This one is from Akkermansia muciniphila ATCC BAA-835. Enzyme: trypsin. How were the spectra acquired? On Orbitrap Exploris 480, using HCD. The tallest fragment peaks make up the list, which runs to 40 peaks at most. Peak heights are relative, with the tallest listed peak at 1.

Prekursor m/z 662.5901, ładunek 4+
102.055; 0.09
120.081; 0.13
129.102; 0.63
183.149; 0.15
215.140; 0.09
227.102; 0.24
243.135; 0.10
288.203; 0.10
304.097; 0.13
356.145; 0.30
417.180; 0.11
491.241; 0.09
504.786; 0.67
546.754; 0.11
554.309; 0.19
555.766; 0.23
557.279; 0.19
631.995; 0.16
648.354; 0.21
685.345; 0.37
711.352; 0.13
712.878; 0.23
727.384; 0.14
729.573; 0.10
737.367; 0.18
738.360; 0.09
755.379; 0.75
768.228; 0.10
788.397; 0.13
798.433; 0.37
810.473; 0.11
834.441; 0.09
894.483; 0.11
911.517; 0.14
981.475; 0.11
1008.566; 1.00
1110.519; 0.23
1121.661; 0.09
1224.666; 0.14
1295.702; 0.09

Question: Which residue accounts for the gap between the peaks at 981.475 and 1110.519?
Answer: A difference of 129.044 is observed; it matches glutamate (E), residue mass 129.043.

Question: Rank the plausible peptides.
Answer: TNNRAPTPEEIEACLPIIMHEIR (secure, 99%)

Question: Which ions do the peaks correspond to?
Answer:
imm E: 102.055
int(EI-CO): 215.140
int(PE): 227.102
int(EI): 243.135
y2: 288.203
int(EAC): 304.097
int(PEE): 356.145
int(IEAC): 417.180
b9++: 491.241
y8++: 504.786
b10-H2O++: 546.754
y4: 554.309
b10++: 555.766
b5: 557.279
y11++: 648.354
y5: 685.345
y12++: 712.878
a7: 727.384
b7-H2O: 737.367
b7-NH3: 738.360
b7: 755.379
y6: 798.433
y7-NH3: 894.483
y7: 911.517
b9: 981.475
y8: 1008.566
b10: 1110.519
y9: 1121.661
y10: 1224.666
y11: 1295.702

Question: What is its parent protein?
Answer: Type-4 uracil-DNA glycosylase (Amuc_1116, B2UR57), residues 195 to 217.

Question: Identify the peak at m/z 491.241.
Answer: m/z 491.241 is identified as b9++, representing the first 9 residues (TNNRAPTPE), charge 2+.

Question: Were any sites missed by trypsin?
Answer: 1 missed, following R4.

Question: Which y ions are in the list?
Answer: y2, y4, y5, y6, y7, y8, y9, y10, y11 and y12.